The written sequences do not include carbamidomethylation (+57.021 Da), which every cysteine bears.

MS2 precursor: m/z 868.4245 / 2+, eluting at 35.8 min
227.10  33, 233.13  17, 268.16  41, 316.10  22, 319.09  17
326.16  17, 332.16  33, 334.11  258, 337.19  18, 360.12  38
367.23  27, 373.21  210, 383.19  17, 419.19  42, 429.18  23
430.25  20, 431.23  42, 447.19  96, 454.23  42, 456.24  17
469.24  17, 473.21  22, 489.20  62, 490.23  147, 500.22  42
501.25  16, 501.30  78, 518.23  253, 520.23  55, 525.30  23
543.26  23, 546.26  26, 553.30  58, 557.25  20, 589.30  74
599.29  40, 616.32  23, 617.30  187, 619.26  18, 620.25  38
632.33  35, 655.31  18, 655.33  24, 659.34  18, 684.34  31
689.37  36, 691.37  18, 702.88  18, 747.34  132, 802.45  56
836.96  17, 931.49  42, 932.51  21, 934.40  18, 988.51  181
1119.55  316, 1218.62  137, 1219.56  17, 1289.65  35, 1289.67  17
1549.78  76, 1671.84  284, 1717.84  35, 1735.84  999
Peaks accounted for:
ion	m/z
y3+	373.21
y4+	501.30
y6+	689.37
y7+	802.45
y8+	931.49
y9+	988.51
y10+	1119.55
y11+	1218.62
y12+	1289.67
y14+	1549.78
b3+	334.11
b4+	447.19
b5+	518.23
b6+	617.30
b9+	934.40
b3-H2O+	316.10
b4-H2O+	429.18
b5-CH4SO+	454.23
b5-H2O+	500.22
b6-CH4SO+	553.30
b6-H2O+	599.29
b7-CH4SO+	684.34
a4+	419.19
a5+	490.23
a6+	589.30
p+	1735.84
internal-LGMK	430.25
internal-M(+15.99)LAV	431.23
Peptide: GEM(+15.99)LAVMGELGMKPEK (confidence 99%)
Modifications: oxidation on M3
Theoretical neutral mass: 1734.8355 Da
Precursor mass error: -0.6 ppm
Explained intensity: 73%
Bond coverage: 11 of 15
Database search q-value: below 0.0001
Protein: Glutamine synthetase (glnA, A0A0H3C9D7)
Taxon: Caulobacter vibrioides
Stretches of unproven order: G1-E2, G11-M12, P14-K16

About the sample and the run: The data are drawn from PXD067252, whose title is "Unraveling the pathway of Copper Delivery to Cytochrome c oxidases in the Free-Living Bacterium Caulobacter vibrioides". This sample is of Caulobacter vibrioides NA1000 origin. Sample conditions: strain: NA1000; material: whole cells. Protein cleavage by trypsin. Instrument = timsTOF Pro.